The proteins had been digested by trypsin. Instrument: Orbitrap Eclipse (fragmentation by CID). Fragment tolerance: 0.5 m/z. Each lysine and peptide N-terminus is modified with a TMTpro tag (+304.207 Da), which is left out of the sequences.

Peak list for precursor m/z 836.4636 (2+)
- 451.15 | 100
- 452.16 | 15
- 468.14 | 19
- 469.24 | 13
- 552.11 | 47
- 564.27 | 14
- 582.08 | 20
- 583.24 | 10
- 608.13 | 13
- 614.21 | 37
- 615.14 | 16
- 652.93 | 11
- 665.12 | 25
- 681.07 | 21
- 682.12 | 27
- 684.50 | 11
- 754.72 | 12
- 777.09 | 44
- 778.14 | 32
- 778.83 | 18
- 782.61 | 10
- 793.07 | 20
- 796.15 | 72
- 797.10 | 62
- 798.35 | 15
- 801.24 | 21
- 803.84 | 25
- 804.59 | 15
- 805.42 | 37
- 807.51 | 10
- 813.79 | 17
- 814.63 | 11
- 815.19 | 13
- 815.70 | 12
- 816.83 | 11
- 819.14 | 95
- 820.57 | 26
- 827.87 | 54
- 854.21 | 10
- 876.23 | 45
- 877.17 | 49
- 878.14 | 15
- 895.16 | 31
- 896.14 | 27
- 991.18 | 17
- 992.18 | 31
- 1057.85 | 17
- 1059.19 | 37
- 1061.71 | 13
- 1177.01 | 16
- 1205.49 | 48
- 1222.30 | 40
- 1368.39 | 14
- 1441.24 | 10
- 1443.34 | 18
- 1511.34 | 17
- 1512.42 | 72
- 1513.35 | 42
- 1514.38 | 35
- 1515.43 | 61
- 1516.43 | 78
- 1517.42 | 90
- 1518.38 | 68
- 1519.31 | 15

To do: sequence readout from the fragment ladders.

For the precursor at m/z 836.4636 in charge state 2+, the neutral mass is 1670.913 Da.

y fragments, read from the C-terminus, starting with one water and one proton (19.018):
y1 451.15: +432.13 = K(+304.21)
y2 614.21: +163.06 = Y
y3 777.09: +162.88 = Y
y4 876.23: +99.14 = V
y5 991.18: +114.95 = D
Beyond the last y ion, up to the whole peptide (MH+): 680.74 = residues not identified by this step

b series | from N-terminus | start H+ (1.007):
b1 468.14: +467.13 = Y with the terminal +304.21
b2 582.08: +113.94 = N
b3 681.07: +98.99 = V
b4 796.15: +115.08 = D
b5 895.16: +99.01 = V
MH+ less water exceeds the last b ion by 758.75, corresponding to residues not identified by this step

Result: YNVDVYYK, 1670.917 Da (calculated).

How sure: firm, 99%
Peak annotations:
  451.15 y1+ +K
  614.21 y2+ +Y
  777.09 y3+ +Y
  876.23 y4+ +V
  991.18 y5+ +D
  468.14 b1+ +Y
  582.08 b2+ +N
  681.07 b3+ +V
  796.15 b4+ +D
  895.16 b5+ +V
  564.27 b2-H2O+
  877.17 b5-H2O+
  452.16 y1+ iso1
  583.24 b2+ iso1
  615.14 y2+ iso1
  878.14 b5-H2O+ iso1